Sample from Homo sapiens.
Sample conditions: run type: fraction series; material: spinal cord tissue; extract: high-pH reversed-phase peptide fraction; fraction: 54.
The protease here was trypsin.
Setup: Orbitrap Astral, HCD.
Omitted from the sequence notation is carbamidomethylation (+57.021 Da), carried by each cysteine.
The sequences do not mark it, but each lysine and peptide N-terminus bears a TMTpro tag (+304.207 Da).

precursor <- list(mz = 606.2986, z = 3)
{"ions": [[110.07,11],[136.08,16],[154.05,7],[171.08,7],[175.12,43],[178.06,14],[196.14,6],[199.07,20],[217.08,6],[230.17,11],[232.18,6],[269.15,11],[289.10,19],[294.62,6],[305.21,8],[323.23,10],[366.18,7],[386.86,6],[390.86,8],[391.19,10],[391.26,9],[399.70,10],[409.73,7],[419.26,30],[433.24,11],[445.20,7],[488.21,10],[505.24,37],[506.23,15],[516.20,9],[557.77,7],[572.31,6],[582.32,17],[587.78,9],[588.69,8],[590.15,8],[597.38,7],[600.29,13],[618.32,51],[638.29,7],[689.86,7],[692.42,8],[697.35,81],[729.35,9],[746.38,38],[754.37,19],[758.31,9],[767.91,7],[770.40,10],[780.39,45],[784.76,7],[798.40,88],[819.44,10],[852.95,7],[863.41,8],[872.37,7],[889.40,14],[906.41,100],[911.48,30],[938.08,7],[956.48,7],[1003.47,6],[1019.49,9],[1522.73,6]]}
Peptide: NYDTICQINSER [0.99]
Calculated monoisotopic mass: 1815.8746 Da
Intensity explained: 67%
Backbone bonds with an ion: 10 of 11
Protein: Dystonin (DST, Q03001)
Protein positions: 5917-5928
Taxon: Homo sapiens
Order not shown by the fragments: S10-E11
Peak identities: 136.08 [immonium Y]; 175.12 [y1]; 199.07 [internal-DT-H2O]; 217.08 [internal-DT]; 289.10 [internal-CQ]; 305.21 [whole tag]; 391.19 [y3]; 391.26 [a1]; 419.26 [b1]; 445.20 [y7-NH3++]; 488.21 [y4-NH3]; 505.24 [y4]; 582.32 [b2]; 600.29 [p-H2O+++]; 618.32 [y5]; 697.35 [b3]; 729.35 [y6-NH3]; 746.38 [y6]; 770.40 [a4]; 780.39 [b4-H2O]; 798.40 [b4]; 906.41 [y7]; 911.48 [b5]; 1019.49 [y8]